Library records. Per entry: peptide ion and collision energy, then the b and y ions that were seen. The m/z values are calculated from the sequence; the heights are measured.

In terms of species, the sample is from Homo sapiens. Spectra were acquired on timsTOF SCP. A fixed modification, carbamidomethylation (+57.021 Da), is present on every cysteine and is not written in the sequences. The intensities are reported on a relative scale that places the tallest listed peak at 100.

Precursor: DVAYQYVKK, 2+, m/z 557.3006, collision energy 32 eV
275.208(28) "y2"
286.140(27) "b3"
374.276(20) "y3"
449.203(30) "b4"
537.340(100) "y4"
577.262(37) "b5"
665.398(44) "y5"
828.461(31) "y6"
839.393(32) "b7"
899.499(64) "y7"
967.488(16) "b8"
998.567(16) "y8"

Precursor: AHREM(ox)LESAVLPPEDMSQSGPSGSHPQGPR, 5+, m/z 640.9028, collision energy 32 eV
321.145(100) "b5++"
329.193(34) "y3"
377.687(53) "b6++"
418.212(68) "y8++"
442.208(69) "b7++"
485.724(42) "b8++"
494.247(38) "b4"
510.254(46) "y10++"
521.243(78) "b9++"
538.765(61) "y11++"
554.305(70) "y5"
570.777(3) "b10++"
582.281(72) "y12++"
627.319(40) "b11++"
641.282(21) "b5"
689.827(36) "y14++"
691.363(24) "y6"
755.347(20) "y15++"
778.395(26) "y7"
812.860(27) "y16++"
835.417(13) "y8"
846.406(37) "b15++"
883.409(11) "b7"
922.449(14) "y9"
925.908(52) "y18++"
1019.502(19) "y10"
1041.478(32) "b9"
1076.523(11) "y11"
1140.547(12) "b10"
1163.555(21) "y12"
1253.631(29) "b11"

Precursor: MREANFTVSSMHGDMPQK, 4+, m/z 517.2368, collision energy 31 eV
288.149(38) "b2"
372.224(68) "y3"
406.690(84) "y7++"
417.191(63) "b3"
472.210(75) "y8++"
488.229(35) "b4"
503.265(84) "y4"
515.726(20) "y9++"
559.242(53) "y10++"
602.271(100) "b5"
608.776(71) "y11++"
618.292(65) "y5"
659.300(50) "y12++"
675.313(76) "y6"
749.340(57) "b6"
782.338(45) "b14++"
812.372(63) "y7"
850.388(39) "b7"
943.412(23) "y8"
967.946(6) "y17++"
1030.444(29) "y9"
1117.476(24) "y10"
1216.545(24) "y11"

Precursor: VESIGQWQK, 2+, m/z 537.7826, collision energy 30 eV
229.118(100) "b2"
275.171(70) "y2"
316.150(55) "b3"
589.309(42) "y4"
646.331(63) "y5"
759.415(56) "y6"
800.394(30) "b7"
846.447(88) "y7"

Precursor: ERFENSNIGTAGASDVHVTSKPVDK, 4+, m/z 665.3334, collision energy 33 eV
338.656(57) "b5++"
433.219(21) "b3"
439.194(41) "b7++"
458.261(50) "y4"
495.736(71) "b8++"
505.785(38) "y9++"
555.319(44) "y10++"
562.262(49) "b4"
586.356(10) "y5"
610.289(50) "b11++"
612.833(33) "y11++"
656.349(41) "y12++"
673.388(30) "y6"
676.305(21) "b5"
691.867(40) "y13++"
720.378(57) "y14++"
755.897(100) "y15++"
763.337(34) "b6"
774.436(22) "y7"
806.420(50) "y16++"
834.931(49) "y17++"
873.504(33) "y8"
877.380(58) "b7"
891.473(45) "y18++"
1010.563(30) "y9"
1047.485(9) "b9"

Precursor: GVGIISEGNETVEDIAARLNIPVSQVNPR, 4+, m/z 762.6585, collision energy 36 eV
327.203(33) "b4"
386.215(64) "y3"
440.287(30) "b5"
448.751(93) "y8++"
485.283(58) "y4"
700.374(29) "y6"
767.944(100) "y14++"
824.486(83) "y15++"
896.495(9) "y8"
946.521(86) "y17++"
956.468(59) "b10"
1009.579(49) "y9"
1156.584(19) "b12"
1236.706(30) "y11"

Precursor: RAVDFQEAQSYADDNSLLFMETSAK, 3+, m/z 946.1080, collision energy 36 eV
228.146(38) "b2"
305.182(69) "y3"
423.709(87) "b7++"
442.241(27) "b4"
459.227(80) "b8++"
463.736(65) "y8++"
520.278(11) "y9++"
523.257(29) "b9++"
535.272(68) "y5"
566.773(91) "b10++"
589.309(49) "b5"
648.304(46) "b11++"
666.313(41) "y6"
683.823(100) "b12++"
717.368(31) "b6"
741.336(23) "b13++"
798.850(64) "b14++"
813.381(47) "y7"
846.410(45) "b7"
855.871(34) "b15++"
896.409(45) "y16++"
899.387(52) "b16++"
917.448(35) "b8"
926.465(6) "y8"
955.929(63) "b17++"
960.438(34) "y17++"
1012.471(49) "b18++"
1039.549(23) "y9"
1045.506(29) "b9"
1060.478(46) "y19++"
1086.006(57) "b19++"
1126.581(18) "y10"
1132.538(42) "b10"

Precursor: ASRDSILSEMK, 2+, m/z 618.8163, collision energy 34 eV
278.153(66) "y2"
407.196(69) "y3"
494.228(100) "y4"
607.312(54) "y5"
743.405(56) "b7"
830.437(37) "b8"
959.479(47) "b9"
1090.520(68) "b10"

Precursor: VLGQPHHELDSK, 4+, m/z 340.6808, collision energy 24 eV
234.145(67) "y2"
349.172(51) "y3"
433.212(100) "y7++"
462.256(82) "y4"
481.738(88) "y8++"
574.278(64) "y10++"
591.298(54) "y5"
728.357(95) "y6"
865.416(52) "y7"
962.469(87) "y8"

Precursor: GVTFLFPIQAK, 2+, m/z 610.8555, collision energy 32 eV
258.145(17) "b3"
346.208(20) "y3"
405.213(17) "b4"
459.293(11) "y4"
518.297(25) "b5"
556.345(100) "y5"
665.366(11) "b6"
703.414(60) "y6"
762.419(10) "b7"
816.498(68) "y7"
963.566(12) "y8"
1064.614(6) "y9"

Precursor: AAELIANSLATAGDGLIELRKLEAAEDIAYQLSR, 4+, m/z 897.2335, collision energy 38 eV
272.124(100) "b3"
385.208(74) "b4"
498.292(89) "b5"
503.294(57) "y4"
569.329(52) "b6"
666.357(39) "y5"
737.394(48) "y6"
739.878(93) "y13++"
1266.177(83) "y23++"